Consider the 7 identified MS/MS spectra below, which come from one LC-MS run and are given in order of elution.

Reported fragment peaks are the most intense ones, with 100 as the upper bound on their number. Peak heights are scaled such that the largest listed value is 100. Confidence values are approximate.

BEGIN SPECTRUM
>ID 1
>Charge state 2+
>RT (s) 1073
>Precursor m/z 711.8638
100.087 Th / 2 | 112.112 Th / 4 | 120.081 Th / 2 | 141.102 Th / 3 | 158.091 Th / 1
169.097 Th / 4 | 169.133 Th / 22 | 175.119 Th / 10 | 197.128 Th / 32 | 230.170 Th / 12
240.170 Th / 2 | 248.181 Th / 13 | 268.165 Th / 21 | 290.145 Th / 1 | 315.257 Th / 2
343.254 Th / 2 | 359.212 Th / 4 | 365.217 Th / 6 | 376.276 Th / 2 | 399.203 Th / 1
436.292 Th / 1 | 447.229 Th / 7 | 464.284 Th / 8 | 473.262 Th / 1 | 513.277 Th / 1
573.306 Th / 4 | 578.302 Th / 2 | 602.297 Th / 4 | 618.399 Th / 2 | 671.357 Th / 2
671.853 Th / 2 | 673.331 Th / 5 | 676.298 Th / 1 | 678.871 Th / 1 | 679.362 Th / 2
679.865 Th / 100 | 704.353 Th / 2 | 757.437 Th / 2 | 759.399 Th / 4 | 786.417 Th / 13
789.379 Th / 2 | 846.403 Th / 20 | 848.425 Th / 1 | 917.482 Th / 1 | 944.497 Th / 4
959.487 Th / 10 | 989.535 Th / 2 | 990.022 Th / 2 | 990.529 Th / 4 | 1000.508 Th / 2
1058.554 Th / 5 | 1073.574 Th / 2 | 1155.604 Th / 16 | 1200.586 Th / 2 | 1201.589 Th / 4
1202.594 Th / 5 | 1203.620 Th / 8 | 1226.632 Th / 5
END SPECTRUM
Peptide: (+229.16)-ENEALPAFM(+15.99)R
Probability correct: 90%
Explained intensity: 38%; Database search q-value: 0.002
Matched peaks: {"175.119": "y1", "359.212": "b1", "602.297": "b3", "673.331": "b4", "786.417": "b5", "158.091": "y1-NH3", "757.437": "y7-CH4SO", "679.865": "prec-CH4SO^2+", "120.081": "immonium F", "230.170": "intact tag"}

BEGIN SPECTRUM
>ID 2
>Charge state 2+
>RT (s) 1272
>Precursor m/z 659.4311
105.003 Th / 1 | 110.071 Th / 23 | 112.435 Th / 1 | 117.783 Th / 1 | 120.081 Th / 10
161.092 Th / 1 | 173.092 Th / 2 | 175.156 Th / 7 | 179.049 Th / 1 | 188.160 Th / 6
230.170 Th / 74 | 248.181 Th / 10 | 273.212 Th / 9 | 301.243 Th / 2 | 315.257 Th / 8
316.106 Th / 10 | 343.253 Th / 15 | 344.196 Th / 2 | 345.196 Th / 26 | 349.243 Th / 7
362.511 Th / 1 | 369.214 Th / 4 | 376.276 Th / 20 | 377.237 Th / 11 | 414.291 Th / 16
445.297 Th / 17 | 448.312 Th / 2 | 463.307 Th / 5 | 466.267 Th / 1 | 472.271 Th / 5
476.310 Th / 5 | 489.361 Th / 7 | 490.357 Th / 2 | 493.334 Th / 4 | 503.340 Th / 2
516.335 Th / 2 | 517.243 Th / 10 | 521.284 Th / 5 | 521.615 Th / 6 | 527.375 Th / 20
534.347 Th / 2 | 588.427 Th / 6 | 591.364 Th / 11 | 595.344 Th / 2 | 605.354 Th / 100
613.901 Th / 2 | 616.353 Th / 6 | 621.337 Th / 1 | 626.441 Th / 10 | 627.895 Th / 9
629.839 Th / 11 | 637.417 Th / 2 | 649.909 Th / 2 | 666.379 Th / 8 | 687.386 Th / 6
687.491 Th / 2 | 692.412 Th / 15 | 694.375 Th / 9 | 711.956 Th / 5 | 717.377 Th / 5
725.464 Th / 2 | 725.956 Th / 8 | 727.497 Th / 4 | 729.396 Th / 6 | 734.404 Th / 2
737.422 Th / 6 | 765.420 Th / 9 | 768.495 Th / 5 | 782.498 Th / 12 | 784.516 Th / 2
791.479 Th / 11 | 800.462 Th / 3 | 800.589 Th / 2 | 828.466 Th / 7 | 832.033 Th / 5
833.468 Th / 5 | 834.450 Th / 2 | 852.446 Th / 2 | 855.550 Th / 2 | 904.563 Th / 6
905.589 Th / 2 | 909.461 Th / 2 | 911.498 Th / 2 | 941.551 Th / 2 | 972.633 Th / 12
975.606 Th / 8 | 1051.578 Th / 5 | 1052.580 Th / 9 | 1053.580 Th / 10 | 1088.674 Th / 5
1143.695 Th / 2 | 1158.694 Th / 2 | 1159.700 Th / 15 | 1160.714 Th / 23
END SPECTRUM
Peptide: (+229.16)-LALVTGASK(+229.16)
Probability correct: 99%
Explained intensity: 32%; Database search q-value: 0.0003
Matched peaks: {"376.276": "y1", "463.307": "y2", "534.347": "y3", "591.364": "y4", "692.412": "y5", "791.479": "y6", "904.563": "y7", "975.606": "y8", "343.253": "b1", "414.291": "b2", "527.375": "b3", "626.441": "b4", "727.497": "b5", "784.516": "b6", "855.550": "b7", "445.297": "y2-H2O", "516.335": "y3-H2O", "315.257": "a1", "230.170": "intact tag"}

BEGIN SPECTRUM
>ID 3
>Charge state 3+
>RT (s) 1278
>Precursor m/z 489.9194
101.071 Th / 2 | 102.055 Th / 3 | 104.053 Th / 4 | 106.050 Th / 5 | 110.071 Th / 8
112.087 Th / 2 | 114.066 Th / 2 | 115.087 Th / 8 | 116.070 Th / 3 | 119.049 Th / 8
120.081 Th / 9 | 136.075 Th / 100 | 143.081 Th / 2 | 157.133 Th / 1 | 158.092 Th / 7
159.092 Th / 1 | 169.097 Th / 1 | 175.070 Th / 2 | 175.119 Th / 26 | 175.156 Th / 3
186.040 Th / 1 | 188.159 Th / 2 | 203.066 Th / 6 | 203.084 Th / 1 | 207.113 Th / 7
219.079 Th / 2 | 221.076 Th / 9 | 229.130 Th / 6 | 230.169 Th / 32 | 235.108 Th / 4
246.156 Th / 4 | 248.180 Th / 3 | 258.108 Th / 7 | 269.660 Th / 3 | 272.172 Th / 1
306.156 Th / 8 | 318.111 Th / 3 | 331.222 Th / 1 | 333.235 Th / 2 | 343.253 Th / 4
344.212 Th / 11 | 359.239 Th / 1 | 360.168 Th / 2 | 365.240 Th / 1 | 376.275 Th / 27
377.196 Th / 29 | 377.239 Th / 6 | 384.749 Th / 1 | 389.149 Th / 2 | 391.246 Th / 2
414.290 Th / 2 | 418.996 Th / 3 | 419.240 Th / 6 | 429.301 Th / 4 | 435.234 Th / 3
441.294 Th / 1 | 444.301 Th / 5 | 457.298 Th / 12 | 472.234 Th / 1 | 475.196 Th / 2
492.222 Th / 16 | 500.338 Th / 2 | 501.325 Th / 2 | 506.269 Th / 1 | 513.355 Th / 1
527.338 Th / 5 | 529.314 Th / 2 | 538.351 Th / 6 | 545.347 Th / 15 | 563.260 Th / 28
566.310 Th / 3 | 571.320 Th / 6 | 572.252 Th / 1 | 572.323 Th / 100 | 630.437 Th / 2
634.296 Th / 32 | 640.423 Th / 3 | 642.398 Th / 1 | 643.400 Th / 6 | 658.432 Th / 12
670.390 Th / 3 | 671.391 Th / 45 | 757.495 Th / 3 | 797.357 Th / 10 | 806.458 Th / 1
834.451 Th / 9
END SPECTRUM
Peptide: (+229.16)-NLDVYAADMAR
Probability correct: 99%
Explained intensity: 71%; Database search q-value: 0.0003
Matched peaks: {"175.119": "y1", "246.156": "y2", "377.196": "y3", "492.222": "y4", "563.260": "y5", "634.296": "y6", "797.357": "y7", "344.212": "b1", "457.298": "b2", "572.323": "b3", "671.391": "b4", "834.451": "b5", "158.092": "y1-NH3", "229.130": "y2-NH3", "360.168": "y3-NH3", "475.196": "y4-NH3", "429.301": "a2", "643.400": "a4", "806.458": "a5", "115.087": "int AA-CO", "143.081": "int AA", "203.084": "int MA", "207.113": "int YA-CO", "235.108": "int YA", "258.108": "int AAD", "318.111": "int ADM", "389.149": "int AADM", "104.053": "immonium M", "112.087": "immonium R-NH3", "136.075": "immonium Y", "230.169": "intact tag"}

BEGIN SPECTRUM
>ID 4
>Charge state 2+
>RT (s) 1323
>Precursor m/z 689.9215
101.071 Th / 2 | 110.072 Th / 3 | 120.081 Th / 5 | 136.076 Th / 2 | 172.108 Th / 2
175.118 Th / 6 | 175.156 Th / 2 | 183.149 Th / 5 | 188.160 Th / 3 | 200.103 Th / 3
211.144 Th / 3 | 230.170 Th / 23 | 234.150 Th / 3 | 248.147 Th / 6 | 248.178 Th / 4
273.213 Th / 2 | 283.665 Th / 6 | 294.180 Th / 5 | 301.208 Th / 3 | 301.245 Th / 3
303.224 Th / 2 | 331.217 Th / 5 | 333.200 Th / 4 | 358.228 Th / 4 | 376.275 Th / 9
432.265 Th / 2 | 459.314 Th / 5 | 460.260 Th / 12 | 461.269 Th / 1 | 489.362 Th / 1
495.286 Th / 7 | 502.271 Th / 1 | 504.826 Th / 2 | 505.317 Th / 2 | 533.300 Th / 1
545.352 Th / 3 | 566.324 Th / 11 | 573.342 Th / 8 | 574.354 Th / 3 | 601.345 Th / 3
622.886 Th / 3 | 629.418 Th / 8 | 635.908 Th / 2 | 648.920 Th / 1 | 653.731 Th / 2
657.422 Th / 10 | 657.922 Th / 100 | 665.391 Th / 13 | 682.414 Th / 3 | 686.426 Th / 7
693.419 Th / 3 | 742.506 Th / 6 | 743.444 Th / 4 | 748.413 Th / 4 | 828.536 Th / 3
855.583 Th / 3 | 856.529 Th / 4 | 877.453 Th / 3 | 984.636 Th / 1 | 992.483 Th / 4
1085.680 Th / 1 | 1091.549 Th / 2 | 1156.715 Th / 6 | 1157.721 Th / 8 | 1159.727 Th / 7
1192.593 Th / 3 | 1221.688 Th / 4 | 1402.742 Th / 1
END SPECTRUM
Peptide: (+229.16)-TEILGLM(+15.99)K(+229.16)
Probability correct: 99%
Explained intensity: 51%; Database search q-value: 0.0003
Matched peaks: {"376.275": "y1", "693.419": "y4", "331.217": "b1", "460.260": "b2", "573.342": "b3", "686.426": "b4", "743.444": "b5", "856.529": "b6", "459.314": "y2-CH4SO", "629.418": "y4-CH4SO", "855.583": "y6-CH4SO", "303.224": "a1", "432.265": "a2", "545.352": "a3", "828.536": "a6", "657.922": "prec-CH4SO^2+", "230.170": "intact tag"}

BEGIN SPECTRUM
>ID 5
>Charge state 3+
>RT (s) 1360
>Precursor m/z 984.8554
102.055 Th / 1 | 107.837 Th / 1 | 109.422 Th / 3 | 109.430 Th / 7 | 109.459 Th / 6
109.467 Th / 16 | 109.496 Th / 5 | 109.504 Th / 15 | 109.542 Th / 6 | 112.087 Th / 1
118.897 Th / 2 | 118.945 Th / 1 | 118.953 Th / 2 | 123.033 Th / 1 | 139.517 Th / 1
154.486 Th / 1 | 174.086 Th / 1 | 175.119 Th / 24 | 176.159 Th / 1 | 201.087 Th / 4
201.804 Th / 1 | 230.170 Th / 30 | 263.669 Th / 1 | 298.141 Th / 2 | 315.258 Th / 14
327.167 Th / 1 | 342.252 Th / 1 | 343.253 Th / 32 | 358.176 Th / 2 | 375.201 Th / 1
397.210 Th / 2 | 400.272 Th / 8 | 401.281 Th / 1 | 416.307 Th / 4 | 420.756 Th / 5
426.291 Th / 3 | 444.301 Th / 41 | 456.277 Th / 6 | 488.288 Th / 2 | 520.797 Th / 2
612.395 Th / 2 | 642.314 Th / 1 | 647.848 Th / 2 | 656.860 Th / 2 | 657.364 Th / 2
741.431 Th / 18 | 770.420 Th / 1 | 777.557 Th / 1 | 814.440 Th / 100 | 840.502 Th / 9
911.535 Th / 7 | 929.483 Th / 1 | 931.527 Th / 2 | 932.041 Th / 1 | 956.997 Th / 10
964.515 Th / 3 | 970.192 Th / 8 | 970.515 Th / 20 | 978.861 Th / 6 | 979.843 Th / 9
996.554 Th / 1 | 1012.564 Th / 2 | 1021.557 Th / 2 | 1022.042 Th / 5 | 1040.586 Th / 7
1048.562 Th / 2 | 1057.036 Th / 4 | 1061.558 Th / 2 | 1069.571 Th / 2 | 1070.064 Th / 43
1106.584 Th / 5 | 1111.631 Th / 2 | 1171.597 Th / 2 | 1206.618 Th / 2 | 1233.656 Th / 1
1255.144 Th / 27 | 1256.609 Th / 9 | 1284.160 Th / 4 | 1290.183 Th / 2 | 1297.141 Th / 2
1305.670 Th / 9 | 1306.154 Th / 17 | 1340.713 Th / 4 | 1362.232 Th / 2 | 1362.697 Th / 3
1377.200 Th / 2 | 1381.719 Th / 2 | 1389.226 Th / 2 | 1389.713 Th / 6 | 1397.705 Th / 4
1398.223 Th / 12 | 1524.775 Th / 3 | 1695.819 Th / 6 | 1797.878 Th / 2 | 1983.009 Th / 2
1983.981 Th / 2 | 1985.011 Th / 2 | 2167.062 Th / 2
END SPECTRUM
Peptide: (+229.16)-LTPAEVAEANSVNAGTLRDPQTLAER
Probability correct: 99%
Explained intensity: 64%; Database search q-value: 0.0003; Protein match: Ubiquinol-cytochrome c reductase iron-sulfur subunit (petA, A0A222ER93); Residues: 88-113
Matched peaks: {"175.119": "y1", "375.201": "y3", "488.288": "y4", "814.440": "y7", "929.483": "y8", "956.997": "y18^2+", "1057.036": "y20^2+", "1106.584": "y21^2+", "1206.618": "y23^2+", "1255.144": "y24^2+", "1305.670": "y25^2+", "343.253": "b1", "444.301": "b2", "612.395": "b4", "741.431": "b5", "840.502": "b6", "911.535": "b7", "1040.586": "b8", "1111.631": "b9", "1012.564": "b18^2+", "1070.064": "b19^2+", "1389.713": "b25^2+", "358.176": "y3-NH3", "1524.775": "y14-NH3", "1297.141": "y25-NH3^2+", "426.291": "b2-H2O", "1061.558": "b19-NH3^2+", "315.258": "a1", "416.307": "a2", "978.861": "prec-H2O^3+", "201.087": "int AE", "298.141": "int PAE", "327.167": "int PQT", "397.210": "int PAEV", "102.055": "immonium E", "112.087": "immonium R-NH3", "230.170": "intact tag"}

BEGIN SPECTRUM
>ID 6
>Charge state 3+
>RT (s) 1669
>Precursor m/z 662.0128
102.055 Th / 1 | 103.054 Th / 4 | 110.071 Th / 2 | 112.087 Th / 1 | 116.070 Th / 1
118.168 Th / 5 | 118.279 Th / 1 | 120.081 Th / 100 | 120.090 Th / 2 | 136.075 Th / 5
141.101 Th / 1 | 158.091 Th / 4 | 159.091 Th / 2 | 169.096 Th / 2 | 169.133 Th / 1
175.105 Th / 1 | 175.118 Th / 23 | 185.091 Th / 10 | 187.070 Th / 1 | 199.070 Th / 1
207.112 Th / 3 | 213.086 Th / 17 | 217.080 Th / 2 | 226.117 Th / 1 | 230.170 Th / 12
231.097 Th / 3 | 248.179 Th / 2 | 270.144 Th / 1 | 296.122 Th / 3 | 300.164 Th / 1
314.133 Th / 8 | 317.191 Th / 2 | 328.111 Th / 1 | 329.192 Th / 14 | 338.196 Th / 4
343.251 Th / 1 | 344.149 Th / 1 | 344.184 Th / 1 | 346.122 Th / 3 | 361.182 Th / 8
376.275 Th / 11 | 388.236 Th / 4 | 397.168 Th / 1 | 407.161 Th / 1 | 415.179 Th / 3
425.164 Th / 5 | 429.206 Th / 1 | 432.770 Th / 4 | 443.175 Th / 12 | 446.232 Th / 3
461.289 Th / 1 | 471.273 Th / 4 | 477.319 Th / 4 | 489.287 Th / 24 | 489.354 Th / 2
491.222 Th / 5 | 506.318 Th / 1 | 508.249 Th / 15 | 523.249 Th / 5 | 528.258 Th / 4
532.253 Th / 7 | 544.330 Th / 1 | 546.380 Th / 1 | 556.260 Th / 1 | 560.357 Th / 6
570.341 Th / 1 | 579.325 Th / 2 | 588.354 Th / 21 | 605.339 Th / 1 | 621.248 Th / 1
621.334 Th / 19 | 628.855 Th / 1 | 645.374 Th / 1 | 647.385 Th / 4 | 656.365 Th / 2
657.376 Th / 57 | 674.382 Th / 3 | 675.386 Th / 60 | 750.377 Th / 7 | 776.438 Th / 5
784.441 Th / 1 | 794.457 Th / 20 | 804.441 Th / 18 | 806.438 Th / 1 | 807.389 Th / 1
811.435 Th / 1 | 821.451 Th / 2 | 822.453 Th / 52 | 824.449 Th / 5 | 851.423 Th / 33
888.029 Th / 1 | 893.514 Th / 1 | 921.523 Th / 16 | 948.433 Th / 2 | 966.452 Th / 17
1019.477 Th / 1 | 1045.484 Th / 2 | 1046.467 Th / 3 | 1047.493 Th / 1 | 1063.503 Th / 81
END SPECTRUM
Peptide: (+229.16)-GTTVSFVPDTEIFGER
Probability correct: 99%
Explained intensity: 83%; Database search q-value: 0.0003; Protein match: DNA topoisomerase 4 subunit B (parE, A0A222EUF1); Residues: 176-191
Matched peaks: {"175.118": "y1", "361.182": "y3", "508.249": "y4", "621.334": "y5", "750.377": "y6", "851.423": "y7", "966.452": "y8", "1063.503": "y9", "532.253": "y9^2+", "388.236": "b2", "489.287": "b3", "588.354": "b4", "675.386": "b5", "822.453": "b6", "921.523": "b7", "158.091": "y1-NH3", "491.222": "y4-NH3", "948.433": "y8-H2O", "1045.484": "y9-H2O", "1046.467": "y9-NH3", "523.249": "y9-H2O^2+", "471.273": "b3-H2O", "570.341": "b4-H2O", "657.376": "b5-H2O", "804.441": "b6-H2O", "461.289": "a3", "560.357": "a4", "794.457": "a6", "185.091": "int PD-CO", "187.070": "int GE", "199.070": "int DT-H2O", "213.086": "int PD", "217.080": "int DT", "231.097": "int TE", "296.122": "int PDT-H2O", "314.133": "int PDT", "328.111": "int DTE-H2O", "346.122": "int DTE", "443.175": "int PDTE", "556.260": "int PDTEI", "102.055": "immonium E", "112.087": "immonium R-NH3", "120.081": "immonium F", "230.170": "intact tag"}

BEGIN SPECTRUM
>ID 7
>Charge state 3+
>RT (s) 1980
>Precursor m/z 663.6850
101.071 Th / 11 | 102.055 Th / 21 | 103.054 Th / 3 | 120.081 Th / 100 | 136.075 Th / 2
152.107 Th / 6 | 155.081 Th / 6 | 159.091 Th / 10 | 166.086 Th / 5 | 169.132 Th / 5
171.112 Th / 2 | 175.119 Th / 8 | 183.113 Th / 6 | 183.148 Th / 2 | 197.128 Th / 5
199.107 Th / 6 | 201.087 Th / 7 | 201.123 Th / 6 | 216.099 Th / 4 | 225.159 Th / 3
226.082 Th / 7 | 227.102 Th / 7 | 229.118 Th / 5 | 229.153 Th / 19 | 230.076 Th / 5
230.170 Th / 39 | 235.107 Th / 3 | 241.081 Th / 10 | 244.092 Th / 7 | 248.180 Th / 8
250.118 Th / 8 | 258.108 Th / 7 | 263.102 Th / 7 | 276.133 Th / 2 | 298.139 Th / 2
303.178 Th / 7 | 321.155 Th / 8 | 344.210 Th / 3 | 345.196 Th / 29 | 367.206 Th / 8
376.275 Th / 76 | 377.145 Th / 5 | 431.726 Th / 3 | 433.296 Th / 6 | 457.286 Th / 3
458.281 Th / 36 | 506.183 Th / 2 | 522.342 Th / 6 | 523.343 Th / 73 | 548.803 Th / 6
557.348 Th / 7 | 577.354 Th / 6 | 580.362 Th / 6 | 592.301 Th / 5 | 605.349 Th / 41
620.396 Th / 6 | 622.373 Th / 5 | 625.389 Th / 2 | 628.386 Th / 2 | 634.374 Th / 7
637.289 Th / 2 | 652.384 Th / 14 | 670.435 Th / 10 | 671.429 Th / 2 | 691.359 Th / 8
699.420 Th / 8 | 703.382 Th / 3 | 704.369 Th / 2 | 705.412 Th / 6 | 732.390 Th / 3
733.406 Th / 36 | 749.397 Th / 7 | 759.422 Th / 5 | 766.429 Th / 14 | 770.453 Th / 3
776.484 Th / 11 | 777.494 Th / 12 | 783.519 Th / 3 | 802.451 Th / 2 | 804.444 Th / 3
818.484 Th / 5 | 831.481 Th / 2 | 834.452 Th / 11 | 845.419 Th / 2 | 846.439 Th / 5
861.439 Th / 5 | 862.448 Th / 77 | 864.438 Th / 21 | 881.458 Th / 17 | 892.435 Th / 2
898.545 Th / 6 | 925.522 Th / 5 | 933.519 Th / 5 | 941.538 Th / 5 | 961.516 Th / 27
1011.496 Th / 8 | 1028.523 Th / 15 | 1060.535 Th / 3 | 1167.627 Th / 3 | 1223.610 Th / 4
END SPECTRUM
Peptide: (+229.16)-DLFQEVFDNEFK(+229.16)
Probability correct: 99%
Explained intensity: 68%; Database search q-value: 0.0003
Matched peaks: {"376.275": "y1", "523.343": "y2", "652.384": "y3", "766.429": "y4", "881.458": "y5", "1028.523": "y6", "345.196": "b1", "458.281": "b2", "605.349": "b3", "733.406": "b4", "862.448": "b5", "961.516": "b6", "1223.610": "b8", "634.374": "y3-H2O", "749.397": "y4-NH3", "1011.496": "y6-NH3", "845.419": "b5-NH3", "577.354": "a3", "705.412": "a4", "834.452": "a5", "933.519": "a6", "201.123": "int EV-CO", "216.099": "int NE-CO", "226.082": "int NE-H2O", "229.118": "int EV", "230.076": "int DN", "235.107": "int FD-CO", "244.092": "int NE", "258.108": "int QE", "263.102": "int FD", "276.133": "int FQ", "377.145": "int FDN", "506.183": "int FDNE", "101.071": "immonium Q", "102.055": "immonium E", "120.081": "immonium F", "230.170": "intact tag"}

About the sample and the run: This sample is of Qipengyuania flava origin. Proteolytic enzyme: trypsin. The measurements used Q Exactive Plus as the mass spectrometer and HCD for fragmentation.